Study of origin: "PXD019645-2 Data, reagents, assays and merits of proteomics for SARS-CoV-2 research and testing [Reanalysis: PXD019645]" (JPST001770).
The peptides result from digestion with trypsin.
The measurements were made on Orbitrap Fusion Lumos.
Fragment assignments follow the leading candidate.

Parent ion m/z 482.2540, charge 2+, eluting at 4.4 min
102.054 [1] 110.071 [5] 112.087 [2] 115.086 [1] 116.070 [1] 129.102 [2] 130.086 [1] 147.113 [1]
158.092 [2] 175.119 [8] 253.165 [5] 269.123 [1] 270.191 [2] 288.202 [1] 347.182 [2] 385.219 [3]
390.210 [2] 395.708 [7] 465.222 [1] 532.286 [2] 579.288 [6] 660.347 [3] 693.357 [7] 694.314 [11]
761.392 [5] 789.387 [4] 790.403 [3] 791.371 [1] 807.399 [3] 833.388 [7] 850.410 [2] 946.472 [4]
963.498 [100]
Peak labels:
ion	m/z
y1 +R	175.119
y4 +FQE	579.288
y5 +D	694.314
y6 +R	850.410
b2 +LR	270.191
b3 +D	385.219
b4 +F	532.286
b5 +Q	660.347
b6 +E	789.387
y1-NH3	158.092
y6-NH3	833.388
b2-NH3	253.165
a6	761.392
precursor	963.498
Imm-E	102.054
Imm-R-NH3	112.087
Putative IDs:
- LRDFQER: firm
PTMs: none | Calculated monoisotopic mass: 962.4934 Da | Share of listed intensity explained: 79% | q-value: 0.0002 | Precursor neutral mass: 962.493 Da | Residues the ladder does not order: none